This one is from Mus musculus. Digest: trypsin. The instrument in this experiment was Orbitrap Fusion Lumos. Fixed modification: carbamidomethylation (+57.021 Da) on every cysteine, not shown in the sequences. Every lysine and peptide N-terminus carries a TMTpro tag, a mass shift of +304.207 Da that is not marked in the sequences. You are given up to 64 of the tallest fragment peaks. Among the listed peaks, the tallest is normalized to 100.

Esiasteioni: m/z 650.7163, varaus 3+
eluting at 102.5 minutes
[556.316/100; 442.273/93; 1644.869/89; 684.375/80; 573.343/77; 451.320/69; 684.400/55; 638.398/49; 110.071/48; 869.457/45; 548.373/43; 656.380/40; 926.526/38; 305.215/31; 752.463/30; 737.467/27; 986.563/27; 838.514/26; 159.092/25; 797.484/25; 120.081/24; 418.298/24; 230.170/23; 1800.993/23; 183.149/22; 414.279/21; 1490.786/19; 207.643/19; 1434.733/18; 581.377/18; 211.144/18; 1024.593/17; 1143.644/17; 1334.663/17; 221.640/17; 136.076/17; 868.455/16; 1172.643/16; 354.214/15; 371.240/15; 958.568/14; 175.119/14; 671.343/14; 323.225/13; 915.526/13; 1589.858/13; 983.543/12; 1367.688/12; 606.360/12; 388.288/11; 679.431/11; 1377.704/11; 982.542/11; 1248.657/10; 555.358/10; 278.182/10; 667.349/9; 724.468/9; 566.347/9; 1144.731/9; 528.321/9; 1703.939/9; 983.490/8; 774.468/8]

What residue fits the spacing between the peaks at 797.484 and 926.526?
The gap is 129.042, which matches glutamate (E), residue mass 129.043.

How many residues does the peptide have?
Peptide length = 14 residues.

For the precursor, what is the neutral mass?
First m/z − 1.00728, then × 3: 1949.127 Da.

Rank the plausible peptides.
HLELEWTVGPIPVR
Conf.: fairly high, 90%

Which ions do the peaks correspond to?
imm(H) at 110.071 | imm(W) at 159.092 | y1 at 175.119 | b1^2+ at 221.640 | b2^2+ at 278.182 | cleaved tag at 305.215 | y3-17 at 354.214 | y3 at 371.240 | a1 at 414.279 | b1 at 442.273 | b2 at 555.358 | y5 at 581.377 | y6 at 638.398 | b3 at 684.400 | y7 at 737.467 | b4 at 797.484 | y8 at 838.514 | b5 at 926.526 | y9 at 1024.593

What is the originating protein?
Lysosomal alpha-mannosidase (Man2b1, O09159), residues 710 to 723.

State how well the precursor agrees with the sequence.
Referenced to the computed m/z of 650.7093, the error is +10.8 ppm.

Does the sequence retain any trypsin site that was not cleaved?
No.

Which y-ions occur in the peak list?
y1, y3, y5, y6, y7, y8 and y9.